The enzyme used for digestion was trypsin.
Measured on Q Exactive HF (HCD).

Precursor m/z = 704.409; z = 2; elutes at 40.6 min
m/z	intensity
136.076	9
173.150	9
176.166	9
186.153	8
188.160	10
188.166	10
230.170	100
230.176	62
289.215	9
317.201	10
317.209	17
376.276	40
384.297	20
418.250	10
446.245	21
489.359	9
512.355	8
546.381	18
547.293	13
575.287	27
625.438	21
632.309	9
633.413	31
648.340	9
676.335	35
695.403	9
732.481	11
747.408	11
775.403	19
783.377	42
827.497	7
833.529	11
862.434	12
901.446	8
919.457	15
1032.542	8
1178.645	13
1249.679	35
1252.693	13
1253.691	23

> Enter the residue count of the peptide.
9 residues.

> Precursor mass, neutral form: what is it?
The m/z less the proton mass (1.00728), all multiplied by 2, is 1406.803 Da.

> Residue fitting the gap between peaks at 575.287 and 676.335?
The gap is 101.048, which matches threonine (T), residue mass 101.048.

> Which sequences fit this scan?
(tmt)-SEETVSGLK(tmt)
ID confidence: confident, 99%

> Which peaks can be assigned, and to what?
tag ion = 230.170, y1+ = 376.276, b4+ = 676.335, y4+ = 633.413, b3+ = 575.287, b2+ = 446.245, b5+ = 775.403, y3+ = 546.381, y4++ = 317.209, b7+ = 919.457, a3+ = 547.293, b6+ = 862.434, a5+ = 747.408, y6+ = 833.529, y5+ = 732.481, b1+ = 317.201, a2+ = 418.250, a4+ = 648.340, precursor-H2O++ = 695.403, y2+ = 489.359, b8+ = 1032.542, b7-H2O+ = 901.446

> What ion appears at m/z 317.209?
m/z 317.209 represents y4++, namely the last 4 residues (SGLK), charge 2+.

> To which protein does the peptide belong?
Cleavage and polyadenylation specificity factor subunit 1 (CPSF1, Q10570), residues 1110 to 1118.

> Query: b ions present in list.
b1, b2, b3, b4, b5, b6, b7 and b8.